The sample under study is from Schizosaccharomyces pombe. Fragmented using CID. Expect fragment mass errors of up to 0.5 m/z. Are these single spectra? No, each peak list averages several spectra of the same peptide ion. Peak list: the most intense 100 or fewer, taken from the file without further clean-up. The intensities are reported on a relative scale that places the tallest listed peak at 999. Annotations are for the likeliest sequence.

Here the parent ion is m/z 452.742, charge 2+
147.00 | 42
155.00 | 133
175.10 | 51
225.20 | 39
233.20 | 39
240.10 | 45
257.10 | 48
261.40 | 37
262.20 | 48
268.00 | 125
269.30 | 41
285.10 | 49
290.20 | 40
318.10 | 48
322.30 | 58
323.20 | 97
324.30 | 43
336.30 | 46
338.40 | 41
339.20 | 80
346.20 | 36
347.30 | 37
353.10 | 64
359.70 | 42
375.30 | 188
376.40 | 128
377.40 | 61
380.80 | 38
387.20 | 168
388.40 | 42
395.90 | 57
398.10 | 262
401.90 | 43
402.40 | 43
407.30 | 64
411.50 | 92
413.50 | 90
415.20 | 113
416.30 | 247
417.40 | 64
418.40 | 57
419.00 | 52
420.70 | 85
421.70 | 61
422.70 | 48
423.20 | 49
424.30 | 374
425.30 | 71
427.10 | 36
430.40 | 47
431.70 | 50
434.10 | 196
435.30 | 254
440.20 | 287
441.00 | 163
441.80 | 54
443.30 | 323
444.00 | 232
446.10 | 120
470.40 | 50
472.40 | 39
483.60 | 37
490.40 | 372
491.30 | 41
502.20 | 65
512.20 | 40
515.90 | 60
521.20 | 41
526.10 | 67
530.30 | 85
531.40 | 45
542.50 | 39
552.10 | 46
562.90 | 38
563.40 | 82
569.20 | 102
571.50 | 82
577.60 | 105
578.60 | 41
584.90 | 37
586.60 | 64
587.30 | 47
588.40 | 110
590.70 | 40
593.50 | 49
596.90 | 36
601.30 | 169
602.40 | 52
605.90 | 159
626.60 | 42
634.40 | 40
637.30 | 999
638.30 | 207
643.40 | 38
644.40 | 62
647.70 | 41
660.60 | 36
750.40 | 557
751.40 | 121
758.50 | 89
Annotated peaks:
y_1 +K: 147.00
y_2 +D: 262.20
y_3 +I: 375.30
y_4 +D: 490.40
y_5 +F: 637.30
y_6 +L: 750.40
y_7^2+ +P: 424.30
b_2 +GP: 155.00
b_3 +L: 268.00
b_4 +F: 415.20
b_5 +D: 530.30
b_6 +I: 643.40
b_7 +D: 758.50
b_5-H2O: 512.20
p-H2O^2+: 443.30
y_4 M+1: 491.30
y_5 M+1: 638.30
y_6 M+1: 751.40
Rank 1: GPLFDIDK
Confidence: 99%
Mods: none | Molecular formula: C42H65N9O13 | Matched intensity: 39% | Source protein: Uncharacterized Sel1-like repeat-containing protein C1B3.10c (SPAC1B3.10c, O13875) | Location: 352-359 | Order not shown by the fragments: none